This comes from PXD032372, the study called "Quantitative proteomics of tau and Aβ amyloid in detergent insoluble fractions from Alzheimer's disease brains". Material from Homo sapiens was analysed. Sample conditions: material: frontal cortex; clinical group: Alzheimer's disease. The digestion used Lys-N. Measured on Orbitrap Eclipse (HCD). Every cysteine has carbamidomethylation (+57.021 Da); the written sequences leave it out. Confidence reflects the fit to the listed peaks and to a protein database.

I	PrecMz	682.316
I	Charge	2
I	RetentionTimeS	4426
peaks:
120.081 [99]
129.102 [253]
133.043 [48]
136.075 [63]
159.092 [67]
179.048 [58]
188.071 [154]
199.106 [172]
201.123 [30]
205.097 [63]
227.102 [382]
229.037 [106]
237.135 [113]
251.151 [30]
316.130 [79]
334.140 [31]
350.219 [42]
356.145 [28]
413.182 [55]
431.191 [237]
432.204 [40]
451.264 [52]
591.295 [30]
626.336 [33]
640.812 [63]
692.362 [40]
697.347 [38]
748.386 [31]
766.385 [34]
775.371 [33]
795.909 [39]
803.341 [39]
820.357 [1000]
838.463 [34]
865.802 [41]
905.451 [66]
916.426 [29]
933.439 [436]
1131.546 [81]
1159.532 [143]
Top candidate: RFASENDLPEW
Posterior probability: 99%
Formula: C61H86N16O20
Bond coverage: 4 of 10
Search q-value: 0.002
From protein: Ran-specific GTPase-activating protein (RANBP1, P43487)
Specificity: one end was not made by the enzyme
Residues the ladder does not order: R1-D7
Marked peaks:
| m/z | ion |
|---|---|
| 820.357 | b7 |
| 933.439 | b8 |
| 227.102 | int(PE) |
| 431.191 | y3 |
| 199.106 | int(PE-CO) |
| 1159.532 | b10 |
| 120.081 | F immonium |
| 1131.546 | a10 |
| 316.130 | y2-H2O |
| 159.092 | W immonium |
| 905.451 | a8 |
| 205.097 | y1 |
| 413.182 | y3-H2O |
| 334.140 | y2 |